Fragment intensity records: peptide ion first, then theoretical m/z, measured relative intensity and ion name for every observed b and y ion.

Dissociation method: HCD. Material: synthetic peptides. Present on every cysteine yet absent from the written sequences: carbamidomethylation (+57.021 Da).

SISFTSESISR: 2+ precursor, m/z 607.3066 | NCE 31
175.119:3 y1
201.123:33 b2
262.151:4 y2
288.155:11 b3
375.235:3 y3
390.198:1 y7^2+
462.267:13 y4
591.310:10 y5
678.342:33 y6
779.389:51 y7
926.458:23 y8
1013.490:100 y9

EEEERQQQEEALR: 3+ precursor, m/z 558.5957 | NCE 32
175.119:25 y1
259.092:21 b2
288.203:13 y2
359.240:41 y3
465.202:2 b7^2+
488.283:66 y4
529.231:2 b8^2+
579.305:37 y9^2+
617.325:83 y5
643.826:44 y10^2+
708.347:100 y11^2+
745.384:37 y6
772.869:20 y12^2+
873.442:5 y7
929.396:4 b7
1001.501:2 y8
1057.454:1 b8

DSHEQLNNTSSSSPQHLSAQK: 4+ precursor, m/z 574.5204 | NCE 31
147.113:33 y1
203.066:6 b2
275.171:7 y2
299.117:4 b5^2+
340.125:12 b3
342.195:6 y6^2+
346.208:7 y3
355.659:4 b6^2+
412.680:7 b7^2+
433.241:29 y4
454.751:67 y8^2+
469.168:20 b4
469.702:13 b8^2+
498.267:33 y9^2+
520.226:25 b9^2+
541.783:35 y10^2+
546.325:22 y5
585.299:81 y11^2+
597.226:68 b5
607.258:6 b11^2+
628.815:100 y12^2+
679.339:32 y13^2+
683.383:23 y6
710.310:48 b6
727.349:13 y20^3+
736.360:6 y14^2+
793.382:4 y15^2+
811.442:6 y7
824.353:36 b7
908.495:39 y8
938.396:20 b8
995.527:10 y9
1082.559:9 y10
1169.591:7 y11

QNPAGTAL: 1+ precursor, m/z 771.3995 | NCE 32
203.139:5 y2
243.109:29 b2
340.162:15 b3
361.208:6 y4
411.199:8 b4
468.220:5 b5
529.298:100 y6
569.268:9 b6
640.305:6 b7